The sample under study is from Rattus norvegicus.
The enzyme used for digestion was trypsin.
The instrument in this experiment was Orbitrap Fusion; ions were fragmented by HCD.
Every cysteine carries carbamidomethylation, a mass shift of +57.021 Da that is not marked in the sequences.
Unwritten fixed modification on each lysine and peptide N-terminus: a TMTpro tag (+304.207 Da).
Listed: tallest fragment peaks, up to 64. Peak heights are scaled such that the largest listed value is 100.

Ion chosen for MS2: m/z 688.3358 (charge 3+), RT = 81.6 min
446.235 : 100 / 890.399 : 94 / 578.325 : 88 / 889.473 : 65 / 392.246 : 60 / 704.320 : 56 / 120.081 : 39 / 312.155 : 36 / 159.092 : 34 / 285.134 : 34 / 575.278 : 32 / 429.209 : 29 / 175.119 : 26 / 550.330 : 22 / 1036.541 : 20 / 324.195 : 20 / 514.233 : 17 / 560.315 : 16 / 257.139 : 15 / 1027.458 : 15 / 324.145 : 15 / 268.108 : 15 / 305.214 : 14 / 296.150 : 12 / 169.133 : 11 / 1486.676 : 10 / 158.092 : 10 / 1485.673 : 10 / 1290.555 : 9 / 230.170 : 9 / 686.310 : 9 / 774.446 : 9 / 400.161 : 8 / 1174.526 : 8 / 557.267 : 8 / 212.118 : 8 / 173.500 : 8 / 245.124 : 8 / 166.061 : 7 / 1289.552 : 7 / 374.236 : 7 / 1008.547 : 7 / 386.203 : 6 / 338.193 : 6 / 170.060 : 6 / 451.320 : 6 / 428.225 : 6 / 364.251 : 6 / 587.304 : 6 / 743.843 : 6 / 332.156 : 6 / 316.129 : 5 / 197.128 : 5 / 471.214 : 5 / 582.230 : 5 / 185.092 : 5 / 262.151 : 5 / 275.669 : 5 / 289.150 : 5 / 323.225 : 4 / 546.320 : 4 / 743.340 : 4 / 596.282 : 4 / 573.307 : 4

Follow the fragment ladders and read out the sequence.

Converting the precursor at m/z 688.3358 (3+) to neutral mass gives 2061.986 Da.

With water plus a proton (19.018) as the starting point, the y ladder from the C-terminus reads:
y1 175.119: +156.101 = R
y2 262.151: +87.032 = S
y4 446.235: +184.084 = a mass that would fit P + S
y5 575.278: +129.043 = E
y6 704.320: +129.042 = E
y7 890.399: +186.079 = W
y8 1027.458: +137.059 = H
y9 1174.526: +147.068 = F
y10 1289.552: +115.026 = D
y12 1485.673: +196.121 = a mass that would fit P + V
Gap from the last y ion to MH+: 577.32 = a mass that would fit C(+57.02) + L/I, or S + W, after taking off the terminal +304.21

Beginning at a proton (1.007), read the b ions from the N-terminus:
b1 392.246: +391.239 = S with the terminal +304.21
b2 578.325: +186.079 = W
b4 774.446: +196.121 = a mass that would fit P + V
b5 889.473: +115.027 = D
b6 1036.541: +147.068 = F

Reading, N- to C-terminus: SW{196.121}DFHWEE{184.084}SR (unresolved stretches are given as masses).

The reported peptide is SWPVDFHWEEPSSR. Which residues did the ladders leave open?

196.121: PV, 196.121 by calculation
184.084: PS, 184.085 by calculation
Total: 2061.987 Da calculated, 2061.986 Da from the precursor.

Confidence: high, 99%
Annotation: {"120.08": "F immonium", "158.09": "y1-17", "159.09": "W immonium", "169.13": "int PV-28", "175.12": "y1", "185.09": "int PS", "197.13": "int PV", "245.12": "y2-17", "257.14": "int FH-28", "262.15": "y2", "285.13": "int FH", "296.15": "int HW-28", "305.21": "cleaved tag", "312.16": "int PVD", "316.13": "int WE", "324.15": "int HW", "332.16": "y3-17", "364.25": "a1", "392.25": "b1", "400.16": "int DFH", "428.23": "y4-18", "429.21": "y4-17", "446.24": "y4", "471.21": "int FHW", "514.23": "y8(2+)", "550.33": "a2", "557.27": "y5-18", "560.32": "b2-18", "575.28": "y5", "578.33": "b2", "582.23": "int HWEE", "587.30": "b7(2+)", "596.28": "int PVDFH", "686.31": "y6-18", "704.32": "y6", "743.34": "y12(2+)", "743.84": "y12(2+) iso1", "774.45": "b4", "889.47": "b5", "890.40": "y7", "1008.55": "a6", "1027.46": "y8", "1036.54": "b6", "1174.53": "y9", "1289.55": "y10", "1290.56": "y10 iso1", "1485.67": "y12", "1486.68": "y12 iso1"}